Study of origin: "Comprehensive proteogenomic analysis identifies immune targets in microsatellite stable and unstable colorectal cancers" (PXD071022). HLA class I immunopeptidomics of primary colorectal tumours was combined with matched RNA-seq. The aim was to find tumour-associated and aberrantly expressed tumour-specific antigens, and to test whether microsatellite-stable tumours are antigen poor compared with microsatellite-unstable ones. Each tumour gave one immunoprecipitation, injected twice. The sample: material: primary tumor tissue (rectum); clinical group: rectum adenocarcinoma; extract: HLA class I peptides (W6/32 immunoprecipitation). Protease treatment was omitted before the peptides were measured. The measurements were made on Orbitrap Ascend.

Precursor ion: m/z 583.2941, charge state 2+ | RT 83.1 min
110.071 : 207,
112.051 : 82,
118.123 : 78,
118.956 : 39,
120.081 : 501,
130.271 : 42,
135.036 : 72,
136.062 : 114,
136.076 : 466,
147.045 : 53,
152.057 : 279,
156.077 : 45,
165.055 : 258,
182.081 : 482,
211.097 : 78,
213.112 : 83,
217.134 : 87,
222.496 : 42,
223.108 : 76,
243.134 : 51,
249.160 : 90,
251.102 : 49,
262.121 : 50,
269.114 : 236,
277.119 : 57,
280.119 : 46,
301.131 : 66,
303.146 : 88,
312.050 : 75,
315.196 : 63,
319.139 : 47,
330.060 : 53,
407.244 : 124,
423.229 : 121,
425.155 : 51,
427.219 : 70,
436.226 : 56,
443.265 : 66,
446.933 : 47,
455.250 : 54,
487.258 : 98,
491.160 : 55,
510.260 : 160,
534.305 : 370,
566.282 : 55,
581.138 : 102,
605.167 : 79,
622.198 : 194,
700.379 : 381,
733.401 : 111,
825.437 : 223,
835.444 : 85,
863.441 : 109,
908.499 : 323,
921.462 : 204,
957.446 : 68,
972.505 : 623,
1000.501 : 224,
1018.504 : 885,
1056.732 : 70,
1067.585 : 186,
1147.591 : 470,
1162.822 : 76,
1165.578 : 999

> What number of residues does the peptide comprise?
9 residues in total.

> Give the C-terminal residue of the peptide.
Phenylalanine (F).

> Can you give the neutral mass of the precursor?
It is 1164.574 Da, since (m/z − 1.00728) × 2 gives that value.

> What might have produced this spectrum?
FPAIRDYHF
Confidence in the match: 95%

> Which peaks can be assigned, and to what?
110.071 -> imm H | 120.081 -> imm F | 136.076 -> imm Y | 217.134 -> a2 | 303.146 -> y2 | 700.379 -> b6 | 835.444 -> a7 | 863.441 -> b7 | 921.462 -> y7 | 972.505 -> a8 | 1000.501 -> b8 | 1018.504 -> y8 | 1165.578 -> parent

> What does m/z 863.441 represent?
Identity of m/z 863.441: b7 - the first 7 residues (FPAIRDY), charge 1+.